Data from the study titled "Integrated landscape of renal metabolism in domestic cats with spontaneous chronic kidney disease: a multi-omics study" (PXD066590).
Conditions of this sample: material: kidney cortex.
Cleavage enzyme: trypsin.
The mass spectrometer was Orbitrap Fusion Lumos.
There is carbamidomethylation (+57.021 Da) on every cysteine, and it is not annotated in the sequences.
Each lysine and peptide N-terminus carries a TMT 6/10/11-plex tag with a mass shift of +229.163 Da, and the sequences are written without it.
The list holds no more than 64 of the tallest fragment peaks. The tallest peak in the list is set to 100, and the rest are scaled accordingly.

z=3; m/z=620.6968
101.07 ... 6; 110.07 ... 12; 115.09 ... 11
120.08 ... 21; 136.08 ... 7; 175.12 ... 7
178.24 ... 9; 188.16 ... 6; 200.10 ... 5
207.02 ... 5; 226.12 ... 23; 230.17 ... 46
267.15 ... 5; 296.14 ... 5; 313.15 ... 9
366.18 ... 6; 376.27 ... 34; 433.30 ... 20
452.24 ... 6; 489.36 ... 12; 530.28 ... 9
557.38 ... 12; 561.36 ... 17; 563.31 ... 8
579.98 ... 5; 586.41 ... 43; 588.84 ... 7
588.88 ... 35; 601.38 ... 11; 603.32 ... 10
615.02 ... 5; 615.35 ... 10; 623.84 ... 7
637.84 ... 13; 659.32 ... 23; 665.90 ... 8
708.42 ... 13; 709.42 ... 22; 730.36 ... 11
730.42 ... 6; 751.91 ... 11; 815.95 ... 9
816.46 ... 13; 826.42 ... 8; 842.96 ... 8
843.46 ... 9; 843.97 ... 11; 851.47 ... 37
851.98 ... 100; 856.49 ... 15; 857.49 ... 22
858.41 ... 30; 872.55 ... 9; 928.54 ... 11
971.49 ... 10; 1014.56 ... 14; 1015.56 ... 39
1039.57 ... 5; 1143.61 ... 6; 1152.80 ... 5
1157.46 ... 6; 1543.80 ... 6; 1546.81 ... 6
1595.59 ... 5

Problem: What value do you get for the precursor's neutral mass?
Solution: 1859.069 Da, i.e. (m/z − 1.00728) × 3.

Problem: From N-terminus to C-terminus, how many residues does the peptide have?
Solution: Residues: 12.

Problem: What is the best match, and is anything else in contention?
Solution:
- GNEEAQIFRPLK - firm

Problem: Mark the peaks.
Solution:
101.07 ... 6 Q immonium; 110.07 ... 12 ?; 115.09 ... 11 ?
120.08 ... 21 F immonium; 136.08 ... 7 ?; 175.12 ... 7 ?
178.24 ... 9 ?; 188.16 ... 6 ?; 200.10 ... 5 ?
207.02 ... 5 ?; 226.12 ... 23 ?; 230.17 ... 46 intact tag
267.15 ... 5 ?; 296.14 ... 5 ?; 313.15 ... 9 ?
366.18 ... 6 ?; 376.27 ... 34 y1; 433.30 ... 20 ?
452.24 ... 6 ?; 489.36 ... 12 y2; 530.28 ... 9 b3
557.38 ... 12 ?; 561.36 ... 17 ?; 563.31 ... 8 ?
579.98 ... 5 ?; 586.41 ... 43 y3; 588.84 ... 7 ?
588.88 ... 35 ?; 601.38 ... 11 y8++; 603.32 ... 10 ?
615.02 ... 5 precursor-NH3+++; 615.35 ... 10 precursor-NH3+++ isotope; 623.84 ... 7 ?
637.84 ... 13 b9++; 659.32 ... 23 b4; 665.90 ... 8 y9++
708.42 ... 13 ?; 709.42 ... 22 ?; 730.36 ... 11 b5
730.42 ... 6 y10++; 751.91 ... 11 ?; 815.95 ... 9 ?
816.46 ... 13 ?; 826.42 ... 8 ?; 842.96 ... 8 ?
843.46 ... 9 ?; 843.97 ... 11 ?; 851.47 ... 37 ?
851.98 ... 100 ?; 856.49 ... 15 ?; 857.49 ... 22 ?
858.41 ... 30 b6; 872.55 ... 9 y5-NH3; 928.54 ... 11 ?
971.49 ... 10 ?; 1014.56 ... 14 ?; 1015.56 ... 39 ?
1039.57 ... 5 ?; 1143.61 ... 6 ?; 1152.80 ... 5 ?
1157.46 ... 6 ?; 1543.80 ... 6 ?; 1546.81 ... 6 ?
1595.59 ... 5 ?

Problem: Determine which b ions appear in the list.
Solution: b3, b4, b5, b6 and b9.

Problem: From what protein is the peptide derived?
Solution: 116 kDa U5 small nuclear ribonucleoprotein component (EFTUD2, A0ABI7WSW4), residues 579 to 590.

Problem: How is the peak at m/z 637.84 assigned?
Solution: The peak at m/z 637.84 is b9++: the first 9 residues (GNEEAQIFR), charge 2+.